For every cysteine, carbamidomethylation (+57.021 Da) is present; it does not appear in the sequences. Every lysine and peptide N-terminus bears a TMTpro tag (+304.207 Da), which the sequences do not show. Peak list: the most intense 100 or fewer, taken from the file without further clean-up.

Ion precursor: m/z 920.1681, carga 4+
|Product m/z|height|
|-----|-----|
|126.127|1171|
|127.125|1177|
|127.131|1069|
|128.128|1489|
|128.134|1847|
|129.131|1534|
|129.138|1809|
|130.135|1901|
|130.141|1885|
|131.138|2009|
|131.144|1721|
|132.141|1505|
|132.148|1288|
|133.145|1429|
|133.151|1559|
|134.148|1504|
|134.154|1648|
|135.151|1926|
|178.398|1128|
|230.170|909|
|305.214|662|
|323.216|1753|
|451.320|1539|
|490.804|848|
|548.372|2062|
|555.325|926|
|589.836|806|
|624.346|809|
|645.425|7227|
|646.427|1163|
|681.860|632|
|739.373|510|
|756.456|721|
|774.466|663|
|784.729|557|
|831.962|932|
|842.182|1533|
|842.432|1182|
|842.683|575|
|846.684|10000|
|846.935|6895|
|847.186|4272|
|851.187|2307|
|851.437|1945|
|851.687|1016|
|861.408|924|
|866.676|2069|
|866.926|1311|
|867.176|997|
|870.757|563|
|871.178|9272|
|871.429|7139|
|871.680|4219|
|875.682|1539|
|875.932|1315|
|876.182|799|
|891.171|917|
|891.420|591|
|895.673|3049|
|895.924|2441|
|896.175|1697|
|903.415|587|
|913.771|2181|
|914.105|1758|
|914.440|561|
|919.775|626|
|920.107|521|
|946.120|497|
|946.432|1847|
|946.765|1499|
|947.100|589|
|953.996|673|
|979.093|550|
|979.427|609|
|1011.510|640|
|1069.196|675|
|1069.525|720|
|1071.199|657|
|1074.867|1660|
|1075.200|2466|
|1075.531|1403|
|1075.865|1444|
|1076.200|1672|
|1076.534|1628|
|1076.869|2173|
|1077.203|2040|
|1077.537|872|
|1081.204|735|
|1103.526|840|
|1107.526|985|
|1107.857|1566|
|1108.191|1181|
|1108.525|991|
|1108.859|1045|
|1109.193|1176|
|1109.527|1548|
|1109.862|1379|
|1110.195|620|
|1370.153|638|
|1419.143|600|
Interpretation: NKEES(+79.97)S(+79.97)DDEDKES(+79.97)EEEPPK (prob. 0.99)
Modified residues: phosphorylation on S5, phosphorylation on S6 and phosphorylation on S13; Precursor mass error: -0.9 ppm; Protein: Protein DEK (DEK, P35659); Protein positions: 239-257; Taxon: Homo sapiens
Labelled peaks: y1 (451.320) | y2 (548.372) | y3 (645.425) | y3^2+ (323.216) | y4 (774.466) | b3^2+ (490.804) | b4^2+ (555.325) | y4-H2O (756.456) | y9-H3PO4^2+ (831.962) | y11-H3PO4^2+ (953.996) | y12-H3PO4^2+ (1011.510) | b5-H3PO4^2+ (589.836) | prec-H3PO4^4+ (895.673) | whole tag (305.214) | tag reporter (126.127) | tag reporter (127.125) | tag reporter (127.131) | tag reporter (128.128) | tag reporter (128.134) | tag reporter (129.131) | tag reporter (129.138) | tag reporter (130.135) | tag reporter (130.141) | tag reporter (131.138) | tag reporter (131.144) | tag reporter (132.141) | tag reporter (132.148) | tag reporter (133.145) | tag reporter (133.151) | tag reporter (134.148) | tag reporter (134.154) | tag reporter (135.151) | y3 13C (646.427) | prec-H3PO4^4+ 13C (895.924) | prec-H3PO4^4+ 13C2 (896.175)

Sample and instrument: Organism(s): Homo sapiens. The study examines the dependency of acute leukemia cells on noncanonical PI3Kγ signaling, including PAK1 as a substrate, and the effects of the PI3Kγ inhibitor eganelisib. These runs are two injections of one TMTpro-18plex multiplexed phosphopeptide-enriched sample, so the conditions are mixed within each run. Urea lysis, reduction/alkylation, LysC/trypsin digestion, TMTpro-18plex labelling, Fe-NTA phosphopeptide enrichment (mini-phos), StageTip desalting; nanoLC on Accucore C18 column, Orbitrap Fusion Lumos with FAIMSpro, high-resolution MS2. Proteins were digested with trypsin. MS2 spectra: HCD, acquired on Orbitrap Fusion Lumos.